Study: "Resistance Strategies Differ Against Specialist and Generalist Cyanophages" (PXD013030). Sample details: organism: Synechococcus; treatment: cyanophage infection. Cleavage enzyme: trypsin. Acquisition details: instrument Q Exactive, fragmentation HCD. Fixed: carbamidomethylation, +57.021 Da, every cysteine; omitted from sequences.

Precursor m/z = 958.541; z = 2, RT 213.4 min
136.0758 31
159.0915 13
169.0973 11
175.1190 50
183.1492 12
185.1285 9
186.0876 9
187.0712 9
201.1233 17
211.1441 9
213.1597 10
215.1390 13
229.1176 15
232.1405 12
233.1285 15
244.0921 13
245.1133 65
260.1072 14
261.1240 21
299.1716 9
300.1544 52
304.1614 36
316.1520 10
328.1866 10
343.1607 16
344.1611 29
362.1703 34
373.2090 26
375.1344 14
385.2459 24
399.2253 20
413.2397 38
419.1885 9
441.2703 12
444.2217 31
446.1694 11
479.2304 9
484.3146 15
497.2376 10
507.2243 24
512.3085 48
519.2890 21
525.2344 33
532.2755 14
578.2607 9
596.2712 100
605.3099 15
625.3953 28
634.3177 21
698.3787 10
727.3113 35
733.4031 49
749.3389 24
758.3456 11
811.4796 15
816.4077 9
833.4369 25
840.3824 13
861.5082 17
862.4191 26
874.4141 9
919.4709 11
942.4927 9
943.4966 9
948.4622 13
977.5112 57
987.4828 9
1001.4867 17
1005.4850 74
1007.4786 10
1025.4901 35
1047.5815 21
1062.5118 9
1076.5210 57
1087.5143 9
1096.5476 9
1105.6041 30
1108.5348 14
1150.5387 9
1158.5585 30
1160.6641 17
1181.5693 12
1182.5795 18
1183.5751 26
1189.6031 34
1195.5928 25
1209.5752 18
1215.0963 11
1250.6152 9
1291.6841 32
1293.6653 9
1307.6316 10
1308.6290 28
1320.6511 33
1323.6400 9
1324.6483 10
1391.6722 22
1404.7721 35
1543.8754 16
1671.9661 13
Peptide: LADLVLWKPGFFGVKPE, confident
Modified residues: none | Theoretical neutral mass: 1915.0608 Da | Observed mass: 1915.067 Da | Specificity: one end was not made by the enzyme | Residues the ladder does not order: L1-A2, P9-V14, P16-E17
Labelled peaks:
y2	245.1133
y3	373.2090
y9	977.5112
y10	1105.6041
y11	1291.6841
y12	1404.7721
b2	185.1285
b3	300.1544
b4	413.2397
b5	512.3085
b6	625.3953
b7	811.4796
b14	1543.8754
b15	1671.9661
a4	385.2459
a5	484.3146
internal-DLV	328.1866
internal-ADLV	399.2253
internal-DLVL	441.2703
internal-PGFFGV	605.3099
imm(W)	159.0915